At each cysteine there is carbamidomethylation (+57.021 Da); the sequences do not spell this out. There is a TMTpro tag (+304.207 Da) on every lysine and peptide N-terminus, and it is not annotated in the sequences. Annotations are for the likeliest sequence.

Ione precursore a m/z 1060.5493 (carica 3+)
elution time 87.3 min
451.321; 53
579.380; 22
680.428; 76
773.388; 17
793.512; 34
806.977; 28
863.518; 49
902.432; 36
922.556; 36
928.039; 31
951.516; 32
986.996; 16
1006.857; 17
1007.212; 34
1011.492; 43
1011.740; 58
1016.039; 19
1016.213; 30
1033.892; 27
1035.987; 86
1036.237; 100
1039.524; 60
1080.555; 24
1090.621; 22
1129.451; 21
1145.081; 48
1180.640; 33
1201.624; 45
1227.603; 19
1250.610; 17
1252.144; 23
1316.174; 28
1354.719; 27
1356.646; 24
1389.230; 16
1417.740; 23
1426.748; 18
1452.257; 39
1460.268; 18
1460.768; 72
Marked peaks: 680.428 [y3] | 451.321 [y1] | 863.518 [y9(2+)] | 1145.081 [b15-H3PO4(2+)] | 1201.624 [b16-H3PO4(2+)] | 902.432 [b6-H3PO4] | 922.556 [y5] | 793.512 [y4] | 1180.640 [y7] | 951.516 [b12-H3PO4(2+)] | 928.039 [y10(2+)] | 806.977 [y8(2+)] | 1316.174 [b18-H3PO4(2+)] | 1354.719 [y18(2+)] | 1080.555 [b14-H3PO4(2+)] | 1356.646 [b10-H3PO4] | 1252.144 [b17-H3PO4(2+)] | 1090.621 [y13(2+)] | 579.380 [y2] | 1129.451 [b7] | 1227.603 [b9-H3PO4] | 1016.039 [b13-H3PO4(2+)] | 773.388 [b5-H3PO4] | 1250.610 [b16(2+)]
Proposed sequence: S(+79.97)NGNNEEPVELKEEEITQK (confident, 99%)
Elemental formula: C114[13C]21H223N28[15N]6O50P | Monoisotopic mass: 3178.6217 Da | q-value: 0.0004 | Taxon: Plasmodium falciparum | Precursor neutral mass: 3178.626 Da

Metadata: Origin (species): Plasmodium falciparum 3D7. Sample details: strain: 3D7; material: schizonts; treatment: compound 2 for 2 h then washout for 15 min; extract: phosphopeptides (SMOAC TiO2 and Fe-NTA), high pH reversed-phase fraction; tmt mix: PKG-GFP control, pkg T695A and pkg T695E lines (rapamycin treated), 3 biological x 2 technical replicates; fraction: 4. Digestion: trypsin. The measurements used Orbitrap Eclipse as the mass spectrometer and CID for fragmentation.